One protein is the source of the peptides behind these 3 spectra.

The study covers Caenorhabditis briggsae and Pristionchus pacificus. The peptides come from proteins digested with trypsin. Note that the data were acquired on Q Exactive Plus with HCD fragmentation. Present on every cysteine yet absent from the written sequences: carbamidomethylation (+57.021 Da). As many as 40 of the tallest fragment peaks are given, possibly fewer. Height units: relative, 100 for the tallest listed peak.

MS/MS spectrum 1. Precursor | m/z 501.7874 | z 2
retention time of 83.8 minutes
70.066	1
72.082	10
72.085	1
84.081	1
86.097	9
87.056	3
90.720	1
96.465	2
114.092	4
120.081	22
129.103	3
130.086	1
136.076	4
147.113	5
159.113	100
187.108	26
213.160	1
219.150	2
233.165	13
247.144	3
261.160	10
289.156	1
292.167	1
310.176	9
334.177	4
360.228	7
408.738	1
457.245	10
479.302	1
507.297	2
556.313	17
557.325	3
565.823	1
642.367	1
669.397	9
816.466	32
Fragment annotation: y1 +K 147.113; y2 +Y 310.176; y3 +F 457.245; y4 +V 556.313; y5 +I 669.397; y6 +F 816.466; y6++ 408.738; b2 +SV 187.108; b3 +F 334.177; y1-H2O 129.103; y1-NH3 130.086; y2-H2O 292.167; a2 159.113; internal IV 213.160; internal VF-CO 219.150; internal FI-CO 233.165; internal VF 247.144; internal FI 261.160; internal VFI 360.228; internal FIVF 507.297; immonium V 72.082; immonium K-NH3 84.081; immonium L/I 86.097; immonium F 120.081; immonium Y 136.076
Best hit: SVFIVFYK, firm, 99%

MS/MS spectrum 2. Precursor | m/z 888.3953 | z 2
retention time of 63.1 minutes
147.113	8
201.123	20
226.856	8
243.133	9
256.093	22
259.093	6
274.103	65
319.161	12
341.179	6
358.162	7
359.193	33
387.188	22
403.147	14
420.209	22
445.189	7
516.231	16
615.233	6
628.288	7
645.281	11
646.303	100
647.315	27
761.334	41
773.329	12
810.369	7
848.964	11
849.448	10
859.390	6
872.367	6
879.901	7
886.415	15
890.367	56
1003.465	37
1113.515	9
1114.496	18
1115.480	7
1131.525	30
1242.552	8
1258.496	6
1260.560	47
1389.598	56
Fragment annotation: y1 +K 147.113; y3 +GD 319.161; y4 +T 420.209; y6 +PE 646.303; y7 +D 761.334; y8 +E 890.367; y9 +L 1003.465; y10 +Q 1131.525; y11 +E 1260.560; y12 +E 1389.598; b3 +ASD 274.103; b4 +I 387.188; b5 +E 516.231; b6 +E 645.281; b7 +Q 773.329; b8 +L 886.415; y6-H2O 628.288; y8-H2O 872.367; y10-H2O 1113.515; y10-NH3 1114.496; y11-H2O 1242.552; b3-H2O 256.093; a4 359.193; internal IE 243.133; internal EE 259.093; internal DIE 358.162; internal ETGD 403.147
Best hit: ASDIEEQLEDPETGDK, firm, 99%

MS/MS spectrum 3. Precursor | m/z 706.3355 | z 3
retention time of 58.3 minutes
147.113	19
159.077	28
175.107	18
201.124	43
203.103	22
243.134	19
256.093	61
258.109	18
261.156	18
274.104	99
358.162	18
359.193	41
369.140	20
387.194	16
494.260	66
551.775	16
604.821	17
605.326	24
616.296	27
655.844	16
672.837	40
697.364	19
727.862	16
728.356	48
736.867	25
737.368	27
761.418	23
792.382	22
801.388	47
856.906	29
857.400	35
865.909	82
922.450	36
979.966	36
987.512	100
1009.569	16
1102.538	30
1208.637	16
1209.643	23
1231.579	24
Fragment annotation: y1 +K 147.113; y2 +N 261.156; y7 761.418; y9 +PE 987.512; y9++ 494.260; y10 +D 1102.538; y10++ 551.775; y11 +E 1231.579; y11++ 616.296; y12++ +L 672.837; y13++ +Q 736.867; y14++ +E 801.388; y15++ +E 865.909; y16++ +I 922.450; y17++ +D 979.966; b2 +AS 159.077; b3 +D 274.104; y13-H2O++ 727.862; y13-NH3++ 728.356; y14-H2O++ 792.382; y15-H2O++ 856.906; y15-NH3++ 857.400; b3-H2O 256.093; internal IE 243.134; internal EQ 258.109; internal DIE 358.162; y13++ iso1 737.368
Best hit: ASDIEEQLEDPETGDKVNK, firm, 99%

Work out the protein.
V-type proton ATPase subunit a (WBGene00280902, A0A2A6BX42, Pristionchus pacificus).

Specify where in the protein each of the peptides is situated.
ASDIEEQLEDPETGDK (201-216), ASDIEEQLEDPETGDKVNK (201-219), SVFIVFYK (220-227).

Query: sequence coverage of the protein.
That is 27 of 911 residues, so 3%.